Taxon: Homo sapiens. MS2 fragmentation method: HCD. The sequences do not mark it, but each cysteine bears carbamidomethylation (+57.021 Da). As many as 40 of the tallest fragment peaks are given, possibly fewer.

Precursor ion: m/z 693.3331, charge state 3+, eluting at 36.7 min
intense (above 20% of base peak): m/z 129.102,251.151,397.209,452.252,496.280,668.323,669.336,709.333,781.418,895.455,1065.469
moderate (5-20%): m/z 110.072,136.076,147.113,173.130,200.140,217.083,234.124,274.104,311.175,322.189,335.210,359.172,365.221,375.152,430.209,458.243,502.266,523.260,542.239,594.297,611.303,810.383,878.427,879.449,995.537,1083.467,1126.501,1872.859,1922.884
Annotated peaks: imm H at 110.072, y1-H2O at 129.102, imm Y at 136.076, y1 at 147.113, internal DT at 217.083, b2 at 251.151, internal DTG at 274.104, b3 at 322.189, internal TGDT at 375.152, y3 at 397.209, y4 at 496.280, b6 at 523.260, b12++ at 542.239, b7 at 594.297, y5 at 611.303, y6 at 668.323, b8 at 709.333, y7 at 781.418, b9 at 810.383, y8-NH3 at 878.427, y8 at 895.455, b12-H2O at 1065.469, b12 at 1083.467
Sequence: LHAGSGADTGDTVNIGDVSYK via the M+1 peak
Estimated probability: 0.90
Formula: C87H137N25O34
Monoisotopic mass: 2075.9760 Da
Explained intensity: 71%
Cleavages seen: 14 of 20
Organism: Homo sapiens
Measured neutral mass: 2076.977 Da (M+1 peak)
Residues the ladder does not order: L1-H2, G4-G6, G10-T12, S19-Y20